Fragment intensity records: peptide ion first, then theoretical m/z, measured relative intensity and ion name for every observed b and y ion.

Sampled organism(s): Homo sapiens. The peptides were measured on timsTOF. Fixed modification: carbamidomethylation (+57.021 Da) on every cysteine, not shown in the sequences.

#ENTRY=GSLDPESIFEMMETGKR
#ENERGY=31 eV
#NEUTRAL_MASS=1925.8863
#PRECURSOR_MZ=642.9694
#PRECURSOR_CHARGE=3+
mass | Relative intensity | Annotation
:-: | :-: | :-:
258.1448 | 27 | b3
303.2139 | 26 | y2
360.2354 | 19 | y3
361.1867 | 34 | y6^2+
373.1718 | 17 | b4
461.2831 | 18 | y4
470.2245 | 9 | b5
491.2282 | 36 | y8^2+
564.7625 | 52 | y9^2+
590.3256 | 21 | y5
621.3045 | 34 | y10^2+
664.8205 | 49 | y11^2+
721.3661 | 19 | y6
729.3418 | 25 | y12^2+
777.8682 | 100 | y13^2+
799.3832 | 18 | b8
835.3817 | 60 | y14^2+
852.4066 | 34 | y7
891.9237 | 23 | y15^2+
981.4492 | 28 | y8
1075.4943 | 32 | b10
1128.5176 | 15 | y9
1241.6017 | 20 | y10
1328.6337 | 21 | y11

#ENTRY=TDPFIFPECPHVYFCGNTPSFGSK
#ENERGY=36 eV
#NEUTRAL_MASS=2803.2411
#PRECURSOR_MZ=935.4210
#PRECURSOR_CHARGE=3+
mass | Relative intensity | Annotation
:-: | :-: | :-:
314.1347 | 18 | b3
461.2031 | 32 | b4
525.2667 | 10 | y5
574.2872 | 100 | b5
622.3195 | 27 | y6
671.3002 | 23 | b11^2+
720.8345 | 17 | b12^2+
721.3555 | 64 | b6
723.3672 | 12 | y7
802.3661 | 15 | b13^2+
849.3907 | 27 | y15^2+
875.9003 | 18 | b14^2+
894.4316 | 15 | y9
929.4060 | 28 | y16^2+
947.4509 | 29 | b8
993.9273 | 23 | y17^2+
1042.4536 | 92 | y18^2+
1054.4623 | 14 | y10
1107.4816 | 27 | b9
1115.9879 | 45 | y19^2+
1172.5299 | 10 | y20^2+
1246.0641 | 16 | y21^2+
1257.5483 | 9 | b21^2+
1294.5905 | 27 | y22^2+

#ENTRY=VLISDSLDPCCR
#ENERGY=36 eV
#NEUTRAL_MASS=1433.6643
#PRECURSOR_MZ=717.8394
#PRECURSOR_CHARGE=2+
mass | Relative intensity | Annotation
:-: | :-: | :-:
213.1598 | 13 | b2
326.2438 | 5 | b3
335.1496 | 8 | y2
413.2758 | 17 | b4
495.1802 | 5 | y3
528.3028 | 20 | b5
592.2330 | 100 | y4
615.3348 | 23 | b6
707.2599 | 58 | y5
728.4189 | 5 | b7
820.3440 | 20 | y6
843.4458 | 28 | b8
907.3760 | 36 | y7
940.4986 | 3 | b9
1022.4030 | 33 | y8
1109.4351 | 72 | y9
1222.5190 | 25 | y10
1335.6031 | 7 | y11